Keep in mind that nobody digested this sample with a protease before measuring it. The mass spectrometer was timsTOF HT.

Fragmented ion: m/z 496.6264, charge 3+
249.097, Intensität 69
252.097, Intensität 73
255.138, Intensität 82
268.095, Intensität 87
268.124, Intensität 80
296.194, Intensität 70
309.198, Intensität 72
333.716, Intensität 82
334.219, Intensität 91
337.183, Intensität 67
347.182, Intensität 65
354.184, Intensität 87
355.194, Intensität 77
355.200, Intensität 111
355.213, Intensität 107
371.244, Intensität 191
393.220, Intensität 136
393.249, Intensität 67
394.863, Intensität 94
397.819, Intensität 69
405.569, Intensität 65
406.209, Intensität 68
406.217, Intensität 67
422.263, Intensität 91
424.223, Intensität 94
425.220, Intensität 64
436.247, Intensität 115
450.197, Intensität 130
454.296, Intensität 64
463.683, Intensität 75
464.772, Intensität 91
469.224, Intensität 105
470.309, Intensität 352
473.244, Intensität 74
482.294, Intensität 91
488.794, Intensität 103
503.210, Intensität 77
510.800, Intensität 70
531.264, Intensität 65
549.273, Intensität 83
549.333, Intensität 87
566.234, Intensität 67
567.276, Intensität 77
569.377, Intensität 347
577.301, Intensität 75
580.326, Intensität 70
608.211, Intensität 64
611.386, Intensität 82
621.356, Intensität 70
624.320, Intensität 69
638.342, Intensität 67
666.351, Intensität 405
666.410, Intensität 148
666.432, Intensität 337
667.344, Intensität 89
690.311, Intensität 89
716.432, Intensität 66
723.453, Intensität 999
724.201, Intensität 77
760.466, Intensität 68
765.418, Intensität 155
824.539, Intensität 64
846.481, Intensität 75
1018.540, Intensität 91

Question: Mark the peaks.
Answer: y6²⁺ at 333.716, int PASV at 355.200, y3 at 371.244, b5-H2O at 450.197, y4 at 470.309, b6-H2O at 549.273, b6 at 567.276, y5 at 569.377, b7 at 666.351, y6 at 666.432, y7 at 723.453, b8 at 765.418, b11 at 1018.540

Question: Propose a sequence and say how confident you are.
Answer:
1. DPPASVVVGPVVVPR [99%]

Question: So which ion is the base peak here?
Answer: m/z 723.453: y7, the last 7 residues (GPVVVPR), charge 1+.